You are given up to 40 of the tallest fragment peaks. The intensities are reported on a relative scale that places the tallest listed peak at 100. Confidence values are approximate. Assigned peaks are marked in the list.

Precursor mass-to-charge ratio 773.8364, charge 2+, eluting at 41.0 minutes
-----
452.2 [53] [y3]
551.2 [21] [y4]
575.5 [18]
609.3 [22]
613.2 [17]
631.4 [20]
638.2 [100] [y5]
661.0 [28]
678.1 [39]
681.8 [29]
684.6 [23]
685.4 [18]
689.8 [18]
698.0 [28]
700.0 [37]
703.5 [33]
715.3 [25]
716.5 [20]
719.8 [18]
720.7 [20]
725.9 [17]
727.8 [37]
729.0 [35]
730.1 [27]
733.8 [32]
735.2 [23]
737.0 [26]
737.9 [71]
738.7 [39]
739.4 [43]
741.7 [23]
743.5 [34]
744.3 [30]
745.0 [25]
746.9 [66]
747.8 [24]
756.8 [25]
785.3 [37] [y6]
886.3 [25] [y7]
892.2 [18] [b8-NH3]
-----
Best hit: STDD(+57.02)GQTFSVYNR
Probability: 0.10
Other candidates: STD(+57.02)DGQTFSVYNR (confidence 0.10); (+57.02)-STDDGQTFSVYNR (confidence 0.10)
Same sequence; the site is what is uncertain.
Precursor neutral mass: 1545.658 Da

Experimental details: In terms of species, the sample is from Pseudomonas putida KT2440. Conditions of this sample: strain: KT2440; material: PHA granules; medium: M63 nitrogen-limited minimal medium with 15 mM sodium octanoate; time: 24 hours; extract: glycerol gradient granule isolation. Digestion enzyme: trypsin. Instrument used: LTQ Orbitrap Velos. Fragmentation used: CID. Low-resolution MS/MS; allow 0.5 m/z on fragment masses.